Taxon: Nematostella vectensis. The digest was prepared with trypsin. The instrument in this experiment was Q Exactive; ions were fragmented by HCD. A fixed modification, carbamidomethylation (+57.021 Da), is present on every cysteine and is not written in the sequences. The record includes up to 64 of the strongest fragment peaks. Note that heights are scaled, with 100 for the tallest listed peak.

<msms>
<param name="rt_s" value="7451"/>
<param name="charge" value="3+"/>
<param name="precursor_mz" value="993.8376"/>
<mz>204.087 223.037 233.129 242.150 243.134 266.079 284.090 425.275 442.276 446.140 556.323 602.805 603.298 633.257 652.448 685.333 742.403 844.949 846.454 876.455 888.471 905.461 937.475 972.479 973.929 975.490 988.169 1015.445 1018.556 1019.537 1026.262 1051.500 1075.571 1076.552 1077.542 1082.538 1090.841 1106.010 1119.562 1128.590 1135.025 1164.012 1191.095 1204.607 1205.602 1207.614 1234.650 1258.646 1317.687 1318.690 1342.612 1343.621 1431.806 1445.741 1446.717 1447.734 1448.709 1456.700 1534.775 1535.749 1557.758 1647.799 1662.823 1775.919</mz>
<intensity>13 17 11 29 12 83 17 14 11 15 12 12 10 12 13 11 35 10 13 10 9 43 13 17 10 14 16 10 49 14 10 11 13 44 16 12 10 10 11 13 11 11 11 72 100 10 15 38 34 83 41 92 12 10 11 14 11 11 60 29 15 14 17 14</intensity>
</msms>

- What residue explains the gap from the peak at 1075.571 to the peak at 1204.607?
  Spacing 129.036 -> glutamate (E), residue mass 129.043.

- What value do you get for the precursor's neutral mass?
  Evaluating 3 × (m/z − 1.00728) gives 2978.491 Da.

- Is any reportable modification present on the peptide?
  None to report.

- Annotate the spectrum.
  846.454 = y7, 975.490 = y8 +E, 1076.552 = y9 +T, 1205.602 = y10 +E, 603.298 = y10^2, 1318.690 = y11 +I, 1447.734 = y12 +E, 1534.775 = y13 +S, 1662.823 = y14 +Q, 1775.919 = y15 +I, 1119.562 = y19^2, 1446.717 = y24^2, 442.276 = b4, 556.323 = b5 +N, 742.403 = b6 +W, 905.461 = b7 +Y, 1018.556 = b8 +L, 1075.571 = b9 +G, 1204.607 = b10 +E, 602.805 = b10^2, 1317.687 = b11 +I, 1445.741 = b12 +Q, 972.479 = y17-18^2, 988.169 = parent-17^3, 242.150 = int IQ, 243.134 = int EI

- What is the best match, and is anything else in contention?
  SRVVNWYLGEIQSEIETEEELAEKK, firm, 99%